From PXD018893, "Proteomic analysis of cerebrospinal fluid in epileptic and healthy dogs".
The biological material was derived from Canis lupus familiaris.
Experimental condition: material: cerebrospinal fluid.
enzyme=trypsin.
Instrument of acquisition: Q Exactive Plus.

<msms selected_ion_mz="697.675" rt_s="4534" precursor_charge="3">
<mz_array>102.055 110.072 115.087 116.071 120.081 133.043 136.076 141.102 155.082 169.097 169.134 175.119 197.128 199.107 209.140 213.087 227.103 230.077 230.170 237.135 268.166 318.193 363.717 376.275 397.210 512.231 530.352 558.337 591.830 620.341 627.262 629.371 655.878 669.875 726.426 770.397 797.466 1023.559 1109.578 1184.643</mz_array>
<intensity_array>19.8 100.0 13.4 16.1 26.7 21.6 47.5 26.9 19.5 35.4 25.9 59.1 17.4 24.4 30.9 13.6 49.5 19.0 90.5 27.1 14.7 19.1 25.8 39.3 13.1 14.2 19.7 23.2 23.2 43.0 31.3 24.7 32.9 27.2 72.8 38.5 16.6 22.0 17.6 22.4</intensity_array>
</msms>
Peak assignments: 175.119 -> y1 +R | 558.337 -> y5 | 629.371 -> y6 +A | 726.426 -> y7 +P | 363.717 -> y7²⁺ | 797.466 -> y8 +A | 1023.559 -> y10 +PE | 102.055 -> immonium E
Top hit: ASDPAPGLEDDPEAPAAQLAR
Confidence in the match: probable
PTMs: none
Molecular formula: C88H139N25O34
Monoisotopic mass: 2089.9916 Da
Explained intensity: 22%
Backbone bonds with an ion: 6 of 20
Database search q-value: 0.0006
Measured neutral mass: 2090.003 Da
Stretches of unproven order: A1-D11, P12-E13, A17-A20